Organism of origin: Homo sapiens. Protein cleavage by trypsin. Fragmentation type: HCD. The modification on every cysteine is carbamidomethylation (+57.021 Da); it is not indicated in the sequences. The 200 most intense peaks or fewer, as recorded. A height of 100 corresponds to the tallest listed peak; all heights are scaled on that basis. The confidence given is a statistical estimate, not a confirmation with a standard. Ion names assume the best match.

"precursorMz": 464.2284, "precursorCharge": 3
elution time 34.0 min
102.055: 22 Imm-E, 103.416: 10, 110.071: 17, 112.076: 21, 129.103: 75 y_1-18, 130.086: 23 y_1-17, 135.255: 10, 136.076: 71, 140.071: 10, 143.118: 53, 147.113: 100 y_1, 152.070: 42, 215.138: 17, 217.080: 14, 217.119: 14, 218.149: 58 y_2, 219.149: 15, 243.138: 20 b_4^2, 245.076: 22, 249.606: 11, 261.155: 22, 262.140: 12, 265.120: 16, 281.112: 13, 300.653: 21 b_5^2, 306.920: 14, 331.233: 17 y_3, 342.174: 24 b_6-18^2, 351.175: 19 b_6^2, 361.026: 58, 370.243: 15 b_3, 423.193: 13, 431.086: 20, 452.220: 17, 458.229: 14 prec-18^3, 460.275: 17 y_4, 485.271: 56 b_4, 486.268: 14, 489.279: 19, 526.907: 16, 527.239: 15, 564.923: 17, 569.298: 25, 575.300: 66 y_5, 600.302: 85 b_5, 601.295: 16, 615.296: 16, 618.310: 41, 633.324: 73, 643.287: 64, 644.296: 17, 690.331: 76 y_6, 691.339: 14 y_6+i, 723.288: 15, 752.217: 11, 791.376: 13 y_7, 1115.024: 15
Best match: (ac)-AKKDDTDDEIAK
Confidence in the match: 0.99
Lower-ranked matches: none
Formula: C57H95N15O25
Taxon: Homo sapiens
Precursor neutral mass: 1389.663 Da
Residues the ladder does not order: A1-K3